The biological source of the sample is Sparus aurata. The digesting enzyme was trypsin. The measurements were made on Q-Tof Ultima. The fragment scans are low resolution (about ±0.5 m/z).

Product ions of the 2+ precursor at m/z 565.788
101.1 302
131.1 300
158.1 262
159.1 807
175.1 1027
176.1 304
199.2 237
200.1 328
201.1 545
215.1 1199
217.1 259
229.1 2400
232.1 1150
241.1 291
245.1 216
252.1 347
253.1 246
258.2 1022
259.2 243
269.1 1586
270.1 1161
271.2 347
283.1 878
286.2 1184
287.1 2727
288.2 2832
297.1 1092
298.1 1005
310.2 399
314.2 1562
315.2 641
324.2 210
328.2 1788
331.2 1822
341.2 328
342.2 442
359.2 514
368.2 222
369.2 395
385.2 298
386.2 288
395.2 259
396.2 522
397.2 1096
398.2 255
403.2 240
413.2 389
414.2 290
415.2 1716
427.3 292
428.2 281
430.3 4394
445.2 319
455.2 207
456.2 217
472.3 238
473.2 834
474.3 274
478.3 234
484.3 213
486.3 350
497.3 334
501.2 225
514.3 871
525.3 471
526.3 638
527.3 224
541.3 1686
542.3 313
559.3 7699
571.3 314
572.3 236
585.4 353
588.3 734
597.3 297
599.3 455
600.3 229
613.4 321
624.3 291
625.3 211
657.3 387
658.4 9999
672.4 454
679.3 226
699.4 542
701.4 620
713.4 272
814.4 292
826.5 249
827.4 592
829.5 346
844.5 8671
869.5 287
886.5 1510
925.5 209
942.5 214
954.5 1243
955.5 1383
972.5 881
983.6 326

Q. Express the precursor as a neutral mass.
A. Mass (neutral) 1129.561 Da, computed as (m/z − 1.00728) × 2.

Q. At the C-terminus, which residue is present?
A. Arginine, symbol R.

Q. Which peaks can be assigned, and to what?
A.
y1	175.1
y2	232.1
y3	331.2
y4	430.3
y5	559.3
y6	658.4
y7	844.5
y8	972.5
b3	287.1
b4	473.2
b6	701.4
y1-NH3	158.1
y2-NH3	215.1
y3-NH3	314.2
y4-NH3	413.2
y5-H2O	541.3
y7-H2O	826.5
y7-NH3	827.4
y8-H2O	954.5
y8-NH3	955.5
b3-H2O	269.1
b4-H2O	455.2
b4-NH3	456.2
a2	131.1
a4	445.2
b4 M+1	474.3

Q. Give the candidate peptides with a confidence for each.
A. SAQWVEVVGR (confidence 0.99)

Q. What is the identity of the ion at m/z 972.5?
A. The ion y8 accounts for m/z 972.5: the last 8 residues (QWVEVVGR), charge 1+.

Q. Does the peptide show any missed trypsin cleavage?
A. No.